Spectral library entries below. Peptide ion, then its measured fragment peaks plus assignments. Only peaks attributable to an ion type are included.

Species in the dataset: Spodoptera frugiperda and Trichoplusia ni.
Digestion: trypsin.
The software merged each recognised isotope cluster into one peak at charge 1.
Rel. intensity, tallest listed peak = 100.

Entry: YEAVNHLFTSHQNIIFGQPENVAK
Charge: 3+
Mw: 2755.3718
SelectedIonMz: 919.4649
mz: [110.072, 129.102, 130.087, 136.076, 147.113, 218.150, 227.103, 265.119, 293.113, 341.145, 364.151, 431.263, 440.213, 657.357, 842.437, 974.471, 989.504, 1102.590, 1162.564, 1299.615, 1329.723, 1524.693, 1541.710, 1626.800, 1637.780, 1654.800, 1767.879]
rel: [40, 28, 14, 45, 26, 22, 17, 56, 49, 38, 45, 16, 19, 71, 33, 13, 52, 38, 13, 22, 12, 21, 100, 27, 13, 74, 22]
label: ["H immonium", "y1-18", "y1-17", "Y immonium", "y1", "y2", "internal-PE", "a2", "b2", "internal-PEN", "b3", "y4", "internal-PENV", "y6", "y8", "b8", "y9", "y10", "b10", "b11", "y12", "b13-17", "b13", "a14", "b14-17", "b14", "b15"]
Confidence: almost certain

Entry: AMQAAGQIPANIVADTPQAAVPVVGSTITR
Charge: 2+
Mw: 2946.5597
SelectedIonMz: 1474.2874
mz: [175.119, 200.103, 257.125, 260.106, 271.140, 283.140, 328.161, 331.142, 396.223, 402.179, 473.216, 530.238, 634.351, 641.267, 658.296, 733.419, 754.355, 771.378, 929.539, 1028.608, 1099.645, 1170.684, 1395.793, 1496.839, 1611.866, 1682.904, 1781.974, 2177.185]
rel: [8, 6, 10, 5, 6, 12, 9, 18, 20, 18, 19, 11, 23, 7, 19, 10, 10, 20, 100, 15, 11, 7, 40, 28, 10, 17, 12, 39]
label: ["y1", "internal-QA", "internal-AGQ", "internal-MQ", "internal-QAA", "internal-PAN", "internal-QAAG", "b3", "internal-GQIP", "b4", "b5", "b6", "y6", "b7-17", "b7", "y7", "b8-17", "b8", "y9", "y10", "y11", "y12", "y14", "y15", "y16", "y17", "y18", "y22"]
Confidence: almost certain